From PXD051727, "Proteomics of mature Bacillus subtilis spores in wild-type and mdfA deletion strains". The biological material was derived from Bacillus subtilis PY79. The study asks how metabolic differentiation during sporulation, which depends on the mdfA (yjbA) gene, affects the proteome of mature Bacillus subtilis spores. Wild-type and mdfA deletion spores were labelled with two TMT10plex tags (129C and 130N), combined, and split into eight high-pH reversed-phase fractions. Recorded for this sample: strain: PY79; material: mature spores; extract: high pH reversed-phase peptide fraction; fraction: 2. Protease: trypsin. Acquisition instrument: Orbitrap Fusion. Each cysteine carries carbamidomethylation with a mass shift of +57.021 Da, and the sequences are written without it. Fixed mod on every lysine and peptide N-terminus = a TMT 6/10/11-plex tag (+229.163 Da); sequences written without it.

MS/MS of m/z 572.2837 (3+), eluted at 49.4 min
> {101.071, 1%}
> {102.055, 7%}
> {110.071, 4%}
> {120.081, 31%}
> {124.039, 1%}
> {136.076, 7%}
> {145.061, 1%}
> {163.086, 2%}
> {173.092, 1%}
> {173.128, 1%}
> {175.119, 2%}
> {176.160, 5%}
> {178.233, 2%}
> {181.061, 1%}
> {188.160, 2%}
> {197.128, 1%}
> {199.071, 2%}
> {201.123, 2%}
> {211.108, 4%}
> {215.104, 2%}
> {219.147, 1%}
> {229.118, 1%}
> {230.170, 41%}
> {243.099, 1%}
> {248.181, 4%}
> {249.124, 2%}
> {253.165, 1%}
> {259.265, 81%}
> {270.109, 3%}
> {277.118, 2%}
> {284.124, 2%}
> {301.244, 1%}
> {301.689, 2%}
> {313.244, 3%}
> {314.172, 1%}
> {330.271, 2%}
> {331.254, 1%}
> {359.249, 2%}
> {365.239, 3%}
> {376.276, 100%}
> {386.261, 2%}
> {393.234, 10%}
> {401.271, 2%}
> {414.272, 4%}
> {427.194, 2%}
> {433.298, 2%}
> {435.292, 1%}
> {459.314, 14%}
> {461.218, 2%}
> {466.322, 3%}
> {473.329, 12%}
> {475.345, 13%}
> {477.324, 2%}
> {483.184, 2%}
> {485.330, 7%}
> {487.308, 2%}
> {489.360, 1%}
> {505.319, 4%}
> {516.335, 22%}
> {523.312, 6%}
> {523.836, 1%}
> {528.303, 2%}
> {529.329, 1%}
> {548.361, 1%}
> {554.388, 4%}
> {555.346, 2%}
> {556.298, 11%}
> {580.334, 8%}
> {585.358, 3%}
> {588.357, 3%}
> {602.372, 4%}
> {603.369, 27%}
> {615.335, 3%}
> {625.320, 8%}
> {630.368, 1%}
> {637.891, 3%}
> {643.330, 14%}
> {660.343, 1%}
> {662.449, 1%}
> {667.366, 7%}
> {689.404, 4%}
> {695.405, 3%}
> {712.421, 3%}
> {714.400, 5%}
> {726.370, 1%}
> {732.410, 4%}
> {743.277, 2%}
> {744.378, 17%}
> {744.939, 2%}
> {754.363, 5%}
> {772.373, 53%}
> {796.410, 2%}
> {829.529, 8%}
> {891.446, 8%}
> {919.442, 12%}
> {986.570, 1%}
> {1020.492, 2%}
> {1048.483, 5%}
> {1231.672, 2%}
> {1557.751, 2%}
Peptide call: YYSEFESGM[+15.9949]K (prob. 99%)
Elemental formula: C72[13C]8H117N13[15N]2O24S
Monoisotopic mass: 1713.8326 Da
Share of listed intensity explained: 63%
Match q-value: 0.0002
Residues the ladder does not order: none
Peak identities: 102.055 [imm. E], 120.081 [imm. F], 136.076 [imm. Y], 145.061 [int. SG], 230.170 [intact tag], 249.124 [int. EF-CO], 277.118 [int. EF], 359.249 [y1-NH3], 365.239 [a1], 376.276 [y1], 393.234 [b1], 459.314 [y2-CH4SO], 516.335 [y3-CH4SO], 523.312 [y2], 528.303 [a2], 556.298 [b2], 580.334 [y3], 603.369 [y4-CH4SO], 615.335 [a3], 625.320 [b3-H2O], 643.330 [b3], 667.366 [y4], 732.410 [y5-CH4SO], 744.378 [a4], 754.363 [b4-H2O], 772.373 [b4], 796.410 [y5], 891.446 [a5], 919.442 [b5], 1020.492 [a6], 1048.483 [b6]